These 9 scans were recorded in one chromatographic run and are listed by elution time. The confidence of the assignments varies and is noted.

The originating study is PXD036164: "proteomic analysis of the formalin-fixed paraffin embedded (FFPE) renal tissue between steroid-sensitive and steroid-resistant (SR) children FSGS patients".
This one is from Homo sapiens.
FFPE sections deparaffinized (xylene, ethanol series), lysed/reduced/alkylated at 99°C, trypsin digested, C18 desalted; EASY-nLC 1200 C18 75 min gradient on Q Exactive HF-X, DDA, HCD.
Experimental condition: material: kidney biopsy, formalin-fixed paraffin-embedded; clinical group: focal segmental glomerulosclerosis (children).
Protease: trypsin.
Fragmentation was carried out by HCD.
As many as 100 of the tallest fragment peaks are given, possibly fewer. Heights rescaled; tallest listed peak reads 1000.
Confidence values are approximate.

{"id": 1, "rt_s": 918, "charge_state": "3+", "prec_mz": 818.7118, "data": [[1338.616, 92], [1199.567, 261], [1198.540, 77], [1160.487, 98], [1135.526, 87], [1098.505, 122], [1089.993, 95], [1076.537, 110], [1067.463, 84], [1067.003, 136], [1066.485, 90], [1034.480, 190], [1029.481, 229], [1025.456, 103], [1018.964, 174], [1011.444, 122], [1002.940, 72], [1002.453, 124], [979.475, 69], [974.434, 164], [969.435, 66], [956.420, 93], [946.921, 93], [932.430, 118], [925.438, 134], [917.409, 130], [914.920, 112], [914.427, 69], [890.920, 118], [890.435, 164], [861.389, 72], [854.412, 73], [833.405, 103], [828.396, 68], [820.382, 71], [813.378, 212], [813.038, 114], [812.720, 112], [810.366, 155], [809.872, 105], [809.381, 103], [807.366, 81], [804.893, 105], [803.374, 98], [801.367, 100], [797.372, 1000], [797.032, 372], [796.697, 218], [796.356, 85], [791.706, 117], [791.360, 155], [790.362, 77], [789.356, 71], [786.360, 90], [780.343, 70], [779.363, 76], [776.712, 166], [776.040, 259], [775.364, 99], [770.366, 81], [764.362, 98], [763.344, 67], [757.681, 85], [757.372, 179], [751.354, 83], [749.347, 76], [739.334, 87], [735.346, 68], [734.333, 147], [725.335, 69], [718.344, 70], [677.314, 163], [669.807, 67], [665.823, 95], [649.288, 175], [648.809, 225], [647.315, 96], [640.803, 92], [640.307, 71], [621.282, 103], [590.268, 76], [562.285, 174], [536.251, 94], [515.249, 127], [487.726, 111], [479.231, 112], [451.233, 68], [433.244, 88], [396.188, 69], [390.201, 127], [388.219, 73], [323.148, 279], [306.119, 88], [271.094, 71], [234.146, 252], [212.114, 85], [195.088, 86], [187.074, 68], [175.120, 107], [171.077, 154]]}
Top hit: HQGVM(+15.99)VGMGQK(+14.02)DC(+57.02)YVGDEAQSK
ID confidence: 25%
Other candidates: HQGVM(+15.99)VGMGQKD(+14.02)C(+57.02)YVGDEAQSK (5%); HQGVMVGM(+15.99)GQK(+14.02)DC(+57.02)YVGDEAQSK (5%)
These differ only in where the modification sits.
Peak labels for the leading candidate: prec-64^3 at 797.372; b3 at 323.148; y2 at 234.146; prec-17^3 isotope at 813.378; y19-64^2 at 1034.480; y5 at 562.285; y6 at 677.314; y14-17^2 at 791.360; y7 at 734.333; b18^2 at 1011.444; prec-17^3 at 813.038; y8 at 833.405; b17^2 at 946.921; b12-18^2 at 640.803; y19^2 at 1066.485; b3-17 at 306.119; y4 at 433.244; b7 at 725.335

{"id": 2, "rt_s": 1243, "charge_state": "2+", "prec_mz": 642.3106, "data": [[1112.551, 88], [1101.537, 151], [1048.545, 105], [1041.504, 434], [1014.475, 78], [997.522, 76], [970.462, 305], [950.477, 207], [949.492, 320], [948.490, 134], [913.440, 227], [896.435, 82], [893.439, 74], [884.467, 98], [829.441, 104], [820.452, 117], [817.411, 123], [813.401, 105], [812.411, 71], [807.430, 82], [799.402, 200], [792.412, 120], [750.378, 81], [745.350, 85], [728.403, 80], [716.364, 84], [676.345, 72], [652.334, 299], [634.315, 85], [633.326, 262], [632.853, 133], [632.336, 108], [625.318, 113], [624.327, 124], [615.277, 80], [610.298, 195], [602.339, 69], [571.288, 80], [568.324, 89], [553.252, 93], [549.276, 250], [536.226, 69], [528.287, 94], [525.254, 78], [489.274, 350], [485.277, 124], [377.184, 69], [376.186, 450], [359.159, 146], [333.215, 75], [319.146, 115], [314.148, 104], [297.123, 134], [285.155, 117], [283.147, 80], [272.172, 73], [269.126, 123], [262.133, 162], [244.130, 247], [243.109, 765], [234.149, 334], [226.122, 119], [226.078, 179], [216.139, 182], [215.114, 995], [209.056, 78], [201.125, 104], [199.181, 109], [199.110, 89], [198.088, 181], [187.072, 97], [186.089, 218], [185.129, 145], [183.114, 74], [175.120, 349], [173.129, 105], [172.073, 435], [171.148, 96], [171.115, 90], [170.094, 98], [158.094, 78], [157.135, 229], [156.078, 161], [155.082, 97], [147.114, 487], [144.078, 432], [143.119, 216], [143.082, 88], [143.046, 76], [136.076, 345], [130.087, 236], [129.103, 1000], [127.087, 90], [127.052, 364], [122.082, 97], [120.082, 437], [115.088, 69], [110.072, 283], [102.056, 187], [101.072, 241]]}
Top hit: (+57.02)-NAAGNFYINDK
ID confidence: 85%
Other candidates: none found
Peak labels: y1-18 at 129.103; a2 at 215.114; b2 at 243.109; y1 at 147.114; y3 at 376.186; immonium F at 120.082; b1 at 172.073; y9 at 1041.504; a1 at 144.078; y4 at 489.274; immonium Y at 136.076; y8 at 970.462; y5 at 652.334; y2-18 at 244.130; y1-17 at 130.087; y7 at 913.440; y6 at 799.402; y3-17 at 359.159; b3-17 at 297.123; b3 at 314.148; internal-AA at 143.082; y10 at 1112.551; y5-18 at 634.315; internal-AA-28 at 115.088

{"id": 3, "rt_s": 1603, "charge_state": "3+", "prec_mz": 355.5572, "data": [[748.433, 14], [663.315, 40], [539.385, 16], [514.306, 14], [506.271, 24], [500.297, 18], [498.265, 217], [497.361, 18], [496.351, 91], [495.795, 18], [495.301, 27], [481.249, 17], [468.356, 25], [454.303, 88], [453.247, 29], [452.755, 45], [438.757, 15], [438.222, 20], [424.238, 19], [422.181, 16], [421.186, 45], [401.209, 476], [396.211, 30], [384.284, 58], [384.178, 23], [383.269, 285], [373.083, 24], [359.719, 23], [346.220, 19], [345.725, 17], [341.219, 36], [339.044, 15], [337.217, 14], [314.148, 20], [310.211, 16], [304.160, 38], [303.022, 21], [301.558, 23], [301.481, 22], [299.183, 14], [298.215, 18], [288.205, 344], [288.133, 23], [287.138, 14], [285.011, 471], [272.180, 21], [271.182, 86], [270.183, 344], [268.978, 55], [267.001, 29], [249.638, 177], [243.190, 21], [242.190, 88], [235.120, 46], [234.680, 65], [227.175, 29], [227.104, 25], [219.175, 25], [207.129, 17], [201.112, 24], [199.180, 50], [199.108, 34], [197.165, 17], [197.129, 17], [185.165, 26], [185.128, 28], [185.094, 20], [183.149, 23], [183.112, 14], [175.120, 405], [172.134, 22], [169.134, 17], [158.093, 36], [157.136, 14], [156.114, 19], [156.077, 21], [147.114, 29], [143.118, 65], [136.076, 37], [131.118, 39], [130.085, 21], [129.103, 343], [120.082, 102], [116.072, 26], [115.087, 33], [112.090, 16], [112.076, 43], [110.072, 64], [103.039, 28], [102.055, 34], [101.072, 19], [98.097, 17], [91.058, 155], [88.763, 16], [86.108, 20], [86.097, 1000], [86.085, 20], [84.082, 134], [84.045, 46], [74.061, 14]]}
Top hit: (+27.99)-IKIIAPPER
ID confidence: 55%
Other candidates: IK(+27.99)IIAPPER (35%)
These differ only in where the modification sits.
Peak labels for the leading candidate: immonium L/I at 86.097; y3 at 401.209; y1 at 175.120; b2 at 270.183; b3 at 383.269; y4 at 498.265; y4^2 at 249.638; immonium K-17 at 84.082; b4 at 496.351; a2 at 242.190; internal-II-28 at 199.180; immonium E-18 at 84.045; y2 at 304.160; y1-17 at 158.093; internal-PE-28 at 199.108; immonium E at 102.055; internal-II at 227.175; internal-IA at 185.128; a4 at 468.356; internal-PE at 227.104; y3^2 at 201.112; internal-IIA at 298.215; y4-17 at 481.249; y2-17 at 287.138

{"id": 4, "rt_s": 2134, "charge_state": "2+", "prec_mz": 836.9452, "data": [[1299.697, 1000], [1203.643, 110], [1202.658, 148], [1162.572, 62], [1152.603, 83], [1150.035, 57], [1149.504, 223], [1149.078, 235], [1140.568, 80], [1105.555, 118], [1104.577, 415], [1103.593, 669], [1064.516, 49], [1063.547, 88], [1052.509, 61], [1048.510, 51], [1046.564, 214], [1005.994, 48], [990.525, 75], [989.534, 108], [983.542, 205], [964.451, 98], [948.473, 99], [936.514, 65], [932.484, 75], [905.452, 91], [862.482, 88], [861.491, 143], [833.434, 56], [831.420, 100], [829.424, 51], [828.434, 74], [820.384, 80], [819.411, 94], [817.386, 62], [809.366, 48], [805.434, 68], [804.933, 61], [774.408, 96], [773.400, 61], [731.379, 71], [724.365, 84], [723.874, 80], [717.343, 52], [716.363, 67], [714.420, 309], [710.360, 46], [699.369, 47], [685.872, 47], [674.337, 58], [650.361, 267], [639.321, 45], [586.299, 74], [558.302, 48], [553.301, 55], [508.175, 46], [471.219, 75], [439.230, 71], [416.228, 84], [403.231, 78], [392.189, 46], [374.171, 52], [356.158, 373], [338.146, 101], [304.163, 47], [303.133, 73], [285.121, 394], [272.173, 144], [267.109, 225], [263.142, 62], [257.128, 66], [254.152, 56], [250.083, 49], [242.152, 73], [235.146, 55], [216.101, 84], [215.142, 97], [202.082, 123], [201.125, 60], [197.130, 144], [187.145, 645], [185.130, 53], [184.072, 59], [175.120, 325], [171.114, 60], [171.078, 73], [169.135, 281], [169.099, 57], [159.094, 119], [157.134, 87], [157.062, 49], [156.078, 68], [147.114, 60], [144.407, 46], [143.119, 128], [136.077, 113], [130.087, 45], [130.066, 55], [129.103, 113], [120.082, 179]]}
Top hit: (+57.02)-GSTAPVGGGAFPTIVER
ID confidence: 70%
Other candidates: none found
Peak labels: y13 at 1299.697; y11 at 1103.593; b3-18 at 285.121; b4-18 at 356.158; y1 at 175.120; y6 at 714.420; y13^2 at 650.361; y10 at 1046.564; immonium F at 120.082; y12 at 1202.658; y7 at 861.491; b2 at 202.082; y9 at 989.534; y3 at 403.231; b5 at 471.219; prec-17^2 at 828.434; b3 at 303.133; internal-PVGGGA at 439.230; b2-18 at 184.072; internal-PVG at 254.152; b4 at 374.171; y2 at 304.163; y14^2 at 685.872

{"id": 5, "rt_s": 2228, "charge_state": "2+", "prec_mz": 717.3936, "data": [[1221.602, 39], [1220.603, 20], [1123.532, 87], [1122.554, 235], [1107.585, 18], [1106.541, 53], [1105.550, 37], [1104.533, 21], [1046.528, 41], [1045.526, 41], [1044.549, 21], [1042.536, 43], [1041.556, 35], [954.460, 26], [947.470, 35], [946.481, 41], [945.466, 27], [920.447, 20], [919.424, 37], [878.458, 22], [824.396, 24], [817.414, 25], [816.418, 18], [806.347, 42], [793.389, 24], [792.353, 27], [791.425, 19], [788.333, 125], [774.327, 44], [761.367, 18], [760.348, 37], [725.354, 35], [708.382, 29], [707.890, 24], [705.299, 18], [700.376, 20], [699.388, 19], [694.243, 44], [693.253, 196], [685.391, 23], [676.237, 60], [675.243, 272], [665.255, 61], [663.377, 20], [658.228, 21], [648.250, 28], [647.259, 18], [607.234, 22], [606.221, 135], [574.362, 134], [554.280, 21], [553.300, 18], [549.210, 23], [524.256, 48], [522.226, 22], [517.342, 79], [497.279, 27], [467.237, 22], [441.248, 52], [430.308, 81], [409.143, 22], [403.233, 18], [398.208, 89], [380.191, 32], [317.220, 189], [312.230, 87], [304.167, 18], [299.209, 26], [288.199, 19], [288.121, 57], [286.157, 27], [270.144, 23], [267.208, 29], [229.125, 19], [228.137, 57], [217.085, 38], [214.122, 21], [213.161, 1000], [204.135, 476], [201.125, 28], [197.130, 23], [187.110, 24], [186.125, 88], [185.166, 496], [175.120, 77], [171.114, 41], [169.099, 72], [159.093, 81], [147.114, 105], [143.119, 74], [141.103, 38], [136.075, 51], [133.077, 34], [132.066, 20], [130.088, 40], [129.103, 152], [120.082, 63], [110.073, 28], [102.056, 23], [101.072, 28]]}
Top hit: LVVPATQC(+47.98)GSLIGK
ID confidence: 90%
Other candidates: none found
Peak labels: b2 at 213.161; a2 at 185.166; y2 at 204.135; y11 at 1122.554; y3 at 317.220; y1-18 at 129.103; internal-PATQC(+47.98)G at 606.221; y6 at 574.362; y1 at 147.114; internal-PATQ at 398.208; y2-18 at 186.125; b3 at 312.230; y4 at 430.308; y5 at 517.342; internal-IG-28 at 143.119; internal-PA at 169.099; internal-IG at 171.114; y1-17 at 130.088; internal-PA-28 at 141.103; y7 at 725.354; prec-18^2 at 708.382; immonium Q at 101.072; internal-SL at 201.125; y3-18 at 299.209; y9 at 954.460; y2-17 at 187.110; internal-VP at 197.130; internal-C(+47.98)GSL at 409.143; y11-18 at 1104.533

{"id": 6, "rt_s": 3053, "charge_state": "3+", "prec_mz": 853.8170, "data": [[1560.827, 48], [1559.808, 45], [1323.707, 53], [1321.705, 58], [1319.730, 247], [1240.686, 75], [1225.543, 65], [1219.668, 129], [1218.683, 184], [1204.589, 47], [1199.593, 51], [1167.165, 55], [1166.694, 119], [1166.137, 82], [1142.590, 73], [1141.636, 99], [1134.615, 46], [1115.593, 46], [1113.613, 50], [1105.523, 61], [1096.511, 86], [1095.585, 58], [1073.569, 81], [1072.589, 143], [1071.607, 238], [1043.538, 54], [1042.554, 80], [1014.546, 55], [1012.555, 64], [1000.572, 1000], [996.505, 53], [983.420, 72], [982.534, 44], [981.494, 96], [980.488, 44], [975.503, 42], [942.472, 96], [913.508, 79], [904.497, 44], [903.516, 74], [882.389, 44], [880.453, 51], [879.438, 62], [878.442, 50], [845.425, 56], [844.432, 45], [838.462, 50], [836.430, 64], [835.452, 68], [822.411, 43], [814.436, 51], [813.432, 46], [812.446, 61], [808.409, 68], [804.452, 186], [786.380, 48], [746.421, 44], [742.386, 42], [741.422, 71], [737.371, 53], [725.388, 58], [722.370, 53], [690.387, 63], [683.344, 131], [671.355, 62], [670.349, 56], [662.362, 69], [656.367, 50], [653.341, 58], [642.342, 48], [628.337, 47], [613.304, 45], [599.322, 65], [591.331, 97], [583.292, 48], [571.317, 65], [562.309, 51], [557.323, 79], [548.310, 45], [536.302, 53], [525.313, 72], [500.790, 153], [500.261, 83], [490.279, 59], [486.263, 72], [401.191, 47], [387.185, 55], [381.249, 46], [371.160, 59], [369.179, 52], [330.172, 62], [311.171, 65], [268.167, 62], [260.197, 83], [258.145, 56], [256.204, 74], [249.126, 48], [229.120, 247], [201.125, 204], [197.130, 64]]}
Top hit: VETGVLK(+14.02)P(+15.99)GMVVTFAPVNVTTE(+14.02)VK
ID confidence: 40%
Other candidates: VETGVLK(+14.02)PGM(+15.99)VVTFAPVNVTTEVK(+14.02) (35%); VETGVLK(+14.02)PGM(+15.99)VVTFAPVNVTTE(+14.02)VK (10%)
These differ only in where the modification sits.
Peak labels for the leading candidate: y9 at 1000.572; b2 at 229.120; y12 at 1319.730; y10 at 1071.607; a2 at 201.125; y7 at 804.452; y11 at 1218.683; y9^2 at 500.790; b11 at 1141.636; y5 at 591.331; y22^2 at 1166.137; b10 at 1042.554; b12 at 1240.686; y8 at 903.516; internal-LK(+14.02) at 256.204; b5 at 486.263; b13-18^2 at 662.362; internal-PVN at 311.171; b11^2 at 571.317; internal-PV at 197.130; b3 at 330.172; internal-APV at 268.167; y4 at 490.279; internal-TGV at 258.145; b4 at 387.185; y10^2 at 536.302; b4-18 at 369.179; b11-18^2 at 562.309; internal-TF at 249.126

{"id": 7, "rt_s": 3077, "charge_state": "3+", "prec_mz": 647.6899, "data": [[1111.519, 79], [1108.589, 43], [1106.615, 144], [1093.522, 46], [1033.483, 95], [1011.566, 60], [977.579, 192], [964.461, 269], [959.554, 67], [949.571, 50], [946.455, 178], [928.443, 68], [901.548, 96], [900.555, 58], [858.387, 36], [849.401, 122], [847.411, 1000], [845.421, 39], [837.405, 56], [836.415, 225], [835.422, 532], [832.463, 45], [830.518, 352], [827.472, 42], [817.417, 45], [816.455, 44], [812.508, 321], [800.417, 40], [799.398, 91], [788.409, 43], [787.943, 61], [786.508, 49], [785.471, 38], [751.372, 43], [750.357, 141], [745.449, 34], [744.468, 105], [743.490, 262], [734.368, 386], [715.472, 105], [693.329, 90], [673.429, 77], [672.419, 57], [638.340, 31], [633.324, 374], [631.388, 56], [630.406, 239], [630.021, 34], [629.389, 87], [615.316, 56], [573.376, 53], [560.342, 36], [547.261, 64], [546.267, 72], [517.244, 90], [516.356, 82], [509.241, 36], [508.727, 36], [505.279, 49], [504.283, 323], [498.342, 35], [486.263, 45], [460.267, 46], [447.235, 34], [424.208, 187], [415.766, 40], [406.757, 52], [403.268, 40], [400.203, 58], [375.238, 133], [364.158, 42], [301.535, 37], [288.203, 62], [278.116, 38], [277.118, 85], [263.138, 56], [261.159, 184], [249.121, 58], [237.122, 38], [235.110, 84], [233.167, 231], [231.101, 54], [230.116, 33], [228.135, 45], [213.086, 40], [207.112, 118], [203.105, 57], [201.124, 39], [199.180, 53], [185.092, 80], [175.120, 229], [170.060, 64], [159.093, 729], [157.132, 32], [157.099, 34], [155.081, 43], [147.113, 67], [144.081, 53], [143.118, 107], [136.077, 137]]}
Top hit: K(+14.02)LFIGGLSFETTEESLR
ID confidence: 90%
Other candidates: none found
Peak labels: y7 at 835.422; y6 at 734.368; y5 at 633.324; b8 at 830.518; y4 at 504.283; b8-18 at 812.508; y8 at 964.461; b7 at 743.490; b6 at 630.406; internal-LF-28 at 233.167; y1 at 175.120; b9 at 977.579; internal-LF at 261.159; y8-18 at 946.455; b10 at 1106.615; y3 at 375.238; internal-SF-28 at 207.112; internal-FE at 277.118; internal-SF at 235.110; b4 at 516.356; internal-TT-18 at 185.092; y9 at 1111.519; b9-18 at 959.554; y9-18^2 at 547.261; y2 at 288.203; internal-TT at 203.105; y5-18 at 615.316; b5 at 573.376; b8-18^2 at 406.757; y9-18 at 1093.522; y4-18 at 486.263; y7-18 at 817.417; internal-IGG at 228.135; b3 at 403.268; b8^2 at 415.766; internal-LS at 201.124; b4-18 at 498.342

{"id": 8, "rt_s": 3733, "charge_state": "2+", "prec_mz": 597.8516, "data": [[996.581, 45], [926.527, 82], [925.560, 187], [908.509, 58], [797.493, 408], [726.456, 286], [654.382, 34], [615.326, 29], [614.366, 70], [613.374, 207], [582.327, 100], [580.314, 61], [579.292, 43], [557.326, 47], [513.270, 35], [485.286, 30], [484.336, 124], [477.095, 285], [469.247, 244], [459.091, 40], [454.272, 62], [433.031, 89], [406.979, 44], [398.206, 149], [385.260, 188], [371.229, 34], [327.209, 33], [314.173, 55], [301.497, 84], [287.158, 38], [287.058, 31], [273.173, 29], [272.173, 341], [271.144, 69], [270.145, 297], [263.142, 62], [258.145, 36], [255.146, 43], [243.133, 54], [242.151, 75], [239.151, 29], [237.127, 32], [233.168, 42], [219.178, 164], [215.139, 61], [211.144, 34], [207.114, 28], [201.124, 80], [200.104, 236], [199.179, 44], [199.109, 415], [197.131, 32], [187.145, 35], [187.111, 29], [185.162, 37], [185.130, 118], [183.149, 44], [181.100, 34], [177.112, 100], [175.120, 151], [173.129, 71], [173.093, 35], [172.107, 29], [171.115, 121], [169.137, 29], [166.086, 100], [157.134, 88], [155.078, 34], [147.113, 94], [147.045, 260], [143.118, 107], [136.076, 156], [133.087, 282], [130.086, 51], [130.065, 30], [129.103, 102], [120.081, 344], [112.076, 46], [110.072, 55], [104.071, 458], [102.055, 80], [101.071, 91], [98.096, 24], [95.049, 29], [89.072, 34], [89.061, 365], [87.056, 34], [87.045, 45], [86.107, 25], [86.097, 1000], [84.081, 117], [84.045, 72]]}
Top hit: (+27.99)-AVAQALEVIPR
ID confidence: 90%
Other candidates: none found
Peak labels: immonium L/I at 86.097; b2 at 199.109; y7 at 797.493; y2 at 272.173; b3 at 270.145; y6 at 726.456; b5 at 469.247; internal-AQ at 200.104; y5 at 613.374; y3 at 385.260; y8 at 925.560; y1 at 175.120; b4 at 398.206; y4 at 484.336; a2 at 171.115; internal-AL at 185.130; b6 at 582.327; immonium Q at 101.071; internal-AL-28 at 157.134; immonium E at 102.055; a3 at 242.151; immonium E-18 at 84.045; internal-AQA at 271.144; y8-18^2 at 454.272; internal-ALE at 314.173; y9 at 996.581; internal-IP-28 at 183.149; y2-17 at 255.146; internal-IP at 211.144; b2-18 at 181.100; internal-AQ-28 at 172.107

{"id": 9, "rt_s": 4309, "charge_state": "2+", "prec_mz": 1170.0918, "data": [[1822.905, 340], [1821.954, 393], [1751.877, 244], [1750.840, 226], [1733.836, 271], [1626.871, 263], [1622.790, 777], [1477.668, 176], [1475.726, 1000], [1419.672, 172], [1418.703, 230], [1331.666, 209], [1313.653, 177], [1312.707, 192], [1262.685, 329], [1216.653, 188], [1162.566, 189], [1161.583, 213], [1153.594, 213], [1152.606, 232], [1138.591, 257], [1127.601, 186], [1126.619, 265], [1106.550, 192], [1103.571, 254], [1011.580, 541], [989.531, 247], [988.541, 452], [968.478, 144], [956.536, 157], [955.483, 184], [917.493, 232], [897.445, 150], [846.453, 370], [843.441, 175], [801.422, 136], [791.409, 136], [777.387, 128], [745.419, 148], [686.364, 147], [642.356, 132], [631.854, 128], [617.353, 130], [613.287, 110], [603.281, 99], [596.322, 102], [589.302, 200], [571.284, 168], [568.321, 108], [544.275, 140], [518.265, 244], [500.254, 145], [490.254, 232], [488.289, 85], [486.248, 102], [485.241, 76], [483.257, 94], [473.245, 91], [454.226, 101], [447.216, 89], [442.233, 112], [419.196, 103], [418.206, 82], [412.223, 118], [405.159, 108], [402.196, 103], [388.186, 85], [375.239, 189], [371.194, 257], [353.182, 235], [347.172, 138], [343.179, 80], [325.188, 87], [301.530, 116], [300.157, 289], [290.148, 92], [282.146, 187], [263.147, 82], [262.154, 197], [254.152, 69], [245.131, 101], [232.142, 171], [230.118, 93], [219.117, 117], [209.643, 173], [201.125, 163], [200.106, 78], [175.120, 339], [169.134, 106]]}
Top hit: EVAAFAQFGSDLDAATQQ(+0.98)LLSR
ID confidence: 80%
Other candidates: EVAAFAQFGSDLDAATQ(+0.98)QLLSR (15%)
These differ only in where the modification sits.
Peak labels for the leading candidate: y14 at 1475.726; y15 at 1622.790; y9 at 988.541; y7 at 846.453; y1 at 175.120; b3 at 300.157; y16-17 at 1733.836; b4 at 371.194; y10 at 1103.571; b5 at 518.265; b4-18 at 353.182; y8 at 917.493; y13 at 1418.703; y16 at 1750.840; prec-17^2 at 1161.583; y12 at 1331.666; b6 at 589.302; y2 at 262.154; y3 at 375.239; y11 at 1216.653; b3-18 at 282.146; y12-18 at 1313.653; b6-18 at 571.284; a2 at 201.125; y6 at 745.419; b5-18 at 500.254; internal-FAQ at 347.172; y5 at 617.353; internal-AAF at 290.148; internal-AFAQ at 418.206